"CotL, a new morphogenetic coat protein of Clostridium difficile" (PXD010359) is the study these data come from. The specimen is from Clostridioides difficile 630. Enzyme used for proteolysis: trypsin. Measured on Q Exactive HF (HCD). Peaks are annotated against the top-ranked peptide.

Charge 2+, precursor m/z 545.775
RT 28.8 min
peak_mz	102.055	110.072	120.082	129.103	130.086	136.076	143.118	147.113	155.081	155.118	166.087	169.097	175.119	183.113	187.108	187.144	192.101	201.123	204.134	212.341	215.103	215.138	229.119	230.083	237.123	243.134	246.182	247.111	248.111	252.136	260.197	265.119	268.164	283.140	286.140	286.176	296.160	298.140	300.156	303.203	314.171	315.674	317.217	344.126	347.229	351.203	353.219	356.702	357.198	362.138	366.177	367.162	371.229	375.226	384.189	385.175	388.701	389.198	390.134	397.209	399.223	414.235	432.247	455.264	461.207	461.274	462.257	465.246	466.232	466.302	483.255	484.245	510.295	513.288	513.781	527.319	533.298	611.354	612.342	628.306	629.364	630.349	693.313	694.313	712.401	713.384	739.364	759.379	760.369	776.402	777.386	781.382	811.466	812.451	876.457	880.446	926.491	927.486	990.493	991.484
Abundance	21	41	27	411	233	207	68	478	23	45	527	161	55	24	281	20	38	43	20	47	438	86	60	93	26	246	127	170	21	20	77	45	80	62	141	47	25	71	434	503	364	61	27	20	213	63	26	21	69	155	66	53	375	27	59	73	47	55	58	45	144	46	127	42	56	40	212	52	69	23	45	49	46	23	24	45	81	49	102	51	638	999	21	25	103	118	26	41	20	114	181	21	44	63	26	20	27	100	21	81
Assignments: 630.35 (y(6)+) | 147.11 (y(1)+) | 215.10 (b(2)+) | 129.10 (y(1)-H2O+) | 314.17 (b(3)+) | 187.11 (a(2)+) | 130.09 (y(1)-NH3+) | 347.23 (y(3)+) | 462.26 (y(4)+) | 777.39 (y(7)+) | 362.14 (int(DVM[+15.9949])) | 246.18 (y(2)+) | 713.38 (y(7)-CH4SO+) | 612.34 (y(6)-H2O+) | 927.49 (y(9)-CH4SO+) | 533.30 (y(5)+) | 991.48 (y(9)+) | 385.18 (int(PAN[+0.9840]T)) | 357.20 (y(7)-CH4SO++) | 812.45 (y(8)-CH4SO+) | 315.67 (y(6)++) | 461.21 (b(4)+) | 389.20 (y(7)++) | 484.25 (int(PAN[+0.9840]TV)) | 286.18 (a(3)+) | 397.21 (b(4)-CH4SO+) | 759.38 (y(7)-H2O+) | 876.46 (y(8)+) | 296.16 (b(3)-H2O+) | 513.78 (prec-CH4SO++) | 760.37 (y(7)-NH3+) | 880.45 (b(9)-CH4SO+)
Best match: VDVM[+15.9949]PAN[+0.9840]TVK - almost certain, 99%
Mods: oxidation on M4 and deamidation on N7; Chemical formula: C46H79N11O17S; Share of listed intensity explained: 46%